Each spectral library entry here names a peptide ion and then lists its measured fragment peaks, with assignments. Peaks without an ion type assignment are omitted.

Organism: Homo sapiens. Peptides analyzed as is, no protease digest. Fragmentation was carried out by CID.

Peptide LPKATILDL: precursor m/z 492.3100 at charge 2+
    229.12: 10.6 = y2-H2O
    247.13: 31.5 = y2
    339.24: 3.4 = b3
    342.20: 2.3 = y3-H2O
    360.21: 7.3 = y3
    417.76: 3.2 = b8-H2O(2+)
    426.76: 100.0 = b8(2+)
    435.77: 26.5 = y8(2+)
    473.30: 2.6 = y4
    511.32: 4.4 = b5
    606.40: 2.6 = b6-H2O
    624.41: 26.4 = b6
    645.38: 3.1 = y6
    737.49: 82.4 = b7
    773.48: 13.4 = y7
    834.51: 2.5 = b8-H2O
    852.52: 33.5 = b8
    870.53: 16.3 = y8
Confidence: confident